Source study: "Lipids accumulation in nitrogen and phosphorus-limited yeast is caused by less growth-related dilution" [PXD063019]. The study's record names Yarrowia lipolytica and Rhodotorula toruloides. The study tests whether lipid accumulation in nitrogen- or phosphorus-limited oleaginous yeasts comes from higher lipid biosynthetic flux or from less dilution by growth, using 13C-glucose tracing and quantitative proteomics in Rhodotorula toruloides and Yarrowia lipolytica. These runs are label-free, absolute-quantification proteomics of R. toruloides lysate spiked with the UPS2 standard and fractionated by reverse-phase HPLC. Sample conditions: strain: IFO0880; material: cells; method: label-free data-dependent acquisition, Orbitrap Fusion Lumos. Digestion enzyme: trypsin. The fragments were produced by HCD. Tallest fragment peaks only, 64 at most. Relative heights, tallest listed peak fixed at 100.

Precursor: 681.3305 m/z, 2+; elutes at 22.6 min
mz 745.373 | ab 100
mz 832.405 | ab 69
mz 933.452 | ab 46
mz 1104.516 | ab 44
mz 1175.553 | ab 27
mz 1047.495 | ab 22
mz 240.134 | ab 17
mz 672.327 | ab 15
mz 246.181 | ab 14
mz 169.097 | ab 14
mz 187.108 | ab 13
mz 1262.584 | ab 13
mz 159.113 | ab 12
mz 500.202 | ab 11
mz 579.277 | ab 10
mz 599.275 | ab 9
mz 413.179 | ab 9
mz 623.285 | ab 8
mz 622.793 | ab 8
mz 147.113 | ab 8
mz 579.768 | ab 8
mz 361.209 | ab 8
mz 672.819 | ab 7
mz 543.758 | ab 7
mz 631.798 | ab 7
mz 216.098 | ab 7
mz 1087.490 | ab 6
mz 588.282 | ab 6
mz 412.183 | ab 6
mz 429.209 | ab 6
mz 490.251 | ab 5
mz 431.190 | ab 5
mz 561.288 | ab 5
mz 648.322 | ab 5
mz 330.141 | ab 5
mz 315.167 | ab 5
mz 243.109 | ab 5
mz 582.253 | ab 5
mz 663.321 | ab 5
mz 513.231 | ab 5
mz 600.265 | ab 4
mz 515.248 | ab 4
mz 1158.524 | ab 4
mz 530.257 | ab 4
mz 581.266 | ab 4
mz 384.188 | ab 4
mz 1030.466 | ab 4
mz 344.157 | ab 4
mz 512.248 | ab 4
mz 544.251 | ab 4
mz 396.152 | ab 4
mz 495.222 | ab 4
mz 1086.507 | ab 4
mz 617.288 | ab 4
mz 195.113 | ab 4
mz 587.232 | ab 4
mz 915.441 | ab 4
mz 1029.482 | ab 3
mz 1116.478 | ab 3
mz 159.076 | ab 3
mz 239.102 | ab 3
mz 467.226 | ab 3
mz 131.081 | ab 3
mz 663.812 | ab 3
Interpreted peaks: y1 147.113, y2 246.181, y3 361.209, y4 490.251, y5 561.288, y6 648.322, y7 745.373, y8 832.405, y9 933.452, y9²⁺ 467.226, y10 1047.495, y11 1104.516, y12 1175.553, y12²⁺ 588.282, y13 1262.584, y13²⁺ 631.798, b2 187.108, b4 315.167, b5 429.209, b6 530.257, b7 617.288, b12 1116.478, y9-H2O 915.441, y10-H2O 1029.482, y10-NH3 1030.466, y10-H2O²⁺ 515.248, y11-H2O 1086.507, y11-NH3 1087.490, y11-H2O²⁺ 543.758, y12-NH3 1158.524, y12-H2O²⁺ 579.277, y12-NH3²⁺ 579.768, y13-H2O²⁺ 622.793, y13-NH3²⁺ 623.285, b2-H2O 169.097, b3-H2O 240.134, b5-NH3 412.183, b6-H2O 512.248, b6-NH3 513.231, b7-H2O 599.275, b7-NH3 600.265, a2 159.113, parent-H2O²⁺ 672.327, parent-NH3²⁺ 672.819, SA-CO internal 131.081, SA internal 159.076, NT internal 216.098, AGN internal 243.109, SAGN internal 330.141, AGNT internal 344.157, PSAED internal 500.202
Candidate peptides:
1) VSAGNTSPSAEDVK (99%)
Molecular formula: C55H92N16O24
Precursor mass error: -0.4 ppm
Backbone bonds with an ion: 13 of 13
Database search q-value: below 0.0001
Specificity: one end was not made by the enzyme
Order taken from the database: none